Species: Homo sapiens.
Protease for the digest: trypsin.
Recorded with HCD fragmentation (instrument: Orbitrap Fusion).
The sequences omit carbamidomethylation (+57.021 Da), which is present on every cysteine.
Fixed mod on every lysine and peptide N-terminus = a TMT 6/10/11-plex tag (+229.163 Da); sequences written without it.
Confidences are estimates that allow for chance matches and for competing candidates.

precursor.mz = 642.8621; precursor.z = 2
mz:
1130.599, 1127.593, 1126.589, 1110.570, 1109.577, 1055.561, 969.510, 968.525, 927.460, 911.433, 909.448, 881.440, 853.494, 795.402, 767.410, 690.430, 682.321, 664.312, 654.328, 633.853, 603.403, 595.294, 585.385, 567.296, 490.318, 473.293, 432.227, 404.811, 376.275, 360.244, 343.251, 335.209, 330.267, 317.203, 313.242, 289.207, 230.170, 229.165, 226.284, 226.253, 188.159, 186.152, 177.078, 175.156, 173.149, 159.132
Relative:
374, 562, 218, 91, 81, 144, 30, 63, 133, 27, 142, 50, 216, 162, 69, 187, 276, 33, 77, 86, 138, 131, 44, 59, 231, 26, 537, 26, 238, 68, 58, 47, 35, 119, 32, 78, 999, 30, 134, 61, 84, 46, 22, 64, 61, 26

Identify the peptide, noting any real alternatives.
SDYSLNK 0.99

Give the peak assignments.
230.170 → tag ion
289.207 → a1
317.203 → b1
376.275 → y1
432.227 → b2
473.293 → y2-NH3
490.318 → y2
567.296 → a3
595.294 → b3
603.403 → y3
633.853 → prec-H2O++
654.328 → a4
664.312 → b4-H2O
682.321 → b4
690.430 → y4
767.410 → a5
795.402 → b5
853.494 → y5
909.448 → b6
968.525 → y6

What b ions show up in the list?
b1, b2, b3, b4, b5 and b6.